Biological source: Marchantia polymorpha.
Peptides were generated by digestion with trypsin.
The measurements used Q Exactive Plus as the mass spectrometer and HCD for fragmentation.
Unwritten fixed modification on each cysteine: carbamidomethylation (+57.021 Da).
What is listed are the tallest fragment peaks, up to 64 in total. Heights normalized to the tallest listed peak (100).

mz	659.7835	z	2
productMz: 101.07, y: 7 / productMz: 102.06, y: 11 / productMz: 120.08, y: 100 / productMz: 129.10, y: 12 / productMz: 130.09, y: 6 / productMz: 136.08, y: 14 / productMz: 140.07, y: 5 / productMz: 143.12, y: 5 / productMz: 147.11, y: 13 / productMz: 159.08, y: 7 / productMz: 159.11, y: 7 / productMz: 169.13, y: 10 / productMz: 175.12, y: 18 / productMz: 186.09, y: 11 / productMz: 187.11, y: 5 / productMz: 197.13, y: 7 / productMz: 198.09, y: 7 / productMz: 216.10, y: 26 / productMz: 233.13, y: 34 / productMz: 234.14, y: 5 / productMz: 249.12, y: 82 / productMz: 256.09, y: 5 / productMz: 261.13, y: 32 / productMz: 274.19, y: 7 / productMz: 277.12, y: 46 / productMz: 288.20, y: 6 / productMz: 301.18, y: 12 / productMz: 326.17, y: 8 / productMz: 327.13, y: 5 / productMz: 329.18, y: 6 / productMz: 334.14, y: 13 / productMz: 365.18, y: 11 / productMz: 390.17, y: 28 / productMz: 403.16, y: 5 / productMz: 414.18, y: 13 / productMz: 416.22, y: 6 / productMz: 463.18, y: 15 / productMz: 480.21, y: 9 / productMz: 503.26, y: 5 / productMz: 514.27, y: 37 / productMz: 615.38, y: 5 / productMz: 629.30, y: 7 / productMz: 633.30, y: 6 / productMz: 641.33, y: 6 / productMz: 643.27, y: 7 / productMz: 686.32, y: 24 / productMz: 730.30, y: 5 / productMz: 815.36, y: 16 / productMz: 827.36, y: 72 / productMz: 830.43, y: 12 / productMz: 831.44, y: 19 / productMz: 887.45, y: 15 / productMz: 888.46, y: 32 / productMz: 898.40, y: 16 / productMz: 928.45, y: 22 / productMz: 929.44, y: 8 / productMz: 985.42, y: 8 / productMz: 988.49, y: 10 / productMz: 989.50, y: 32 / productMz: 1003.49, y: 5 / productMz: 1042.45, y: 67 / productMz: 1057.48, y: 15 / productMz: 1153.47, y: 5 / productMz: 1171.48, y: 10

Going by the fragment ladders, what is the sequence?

With a charge of 2+, the precursor at m/z 659.7835 amounts to 1317.552 Da as a neutral molecule.

y ions in order from the C-terminus, measured from water plus a proton (19.018):
y1 147.11: +128.09 = K
y2 234.14: +87.03 = S
y3 365.18: +131.04 = M
y4 480.21: +115.03 = D
y5 643.27: +163.06 = Y
y6 730.30: +87.03 = S
y7 827.36: +97.06 = P
y8 898.40: +71.04 = A
y9 985.42: +87.02 = S
y10 1042.45: +57.03 = G
Last y ion to MH+: 276.11 = a gap that could be E + F

Here is the b series, read from the N-terminus and starting from a proton (1.007):
b2 277.12: +276.11 = a gap that could be E + F
b3 334.14: +57.02 = G

Reading, N- to C-terminus: [276.11 Da]GSAPSYDMSK (unresolved stretches are given as masses).

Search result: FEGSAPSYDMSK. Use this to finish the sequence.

The gap of 276.11 is FE, calculated 276.111.
The whole peptide comes to 1317.555 Da, against 1317.552 measured.

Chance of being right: 99%
What each peak is:
ion	m/z
imm E	102.06
imm F	120.08
y(1)-H2O+	129.10
y(1)-NH3+	130.09
imm Y	136.08
y(1)+	147.11
y(2)+	234.14
a(2)+	249.12
b(2)+	277.12
b(3)+	334.14
y(3)+	365.18
b(4)-H2O+	403.16
y(7)++	414.18
int(PSYD)	463.18
y(4)+	480.21
y(5)+	643.27
y(6)+	730.30
y(7)+	827.36
y(8)+	898.40
y(9)+	985.42
y(10)+	1042.45
Looks chimeric with: TGGLTGPSIETQR, charge 2, m/z 658.84; its peaks: b(2)+ 159.08, y(1)+ 175.12, b(3)+ 216.10, b(4)+ 329.18, y(7)+ 830.43, y(8)+ 887.45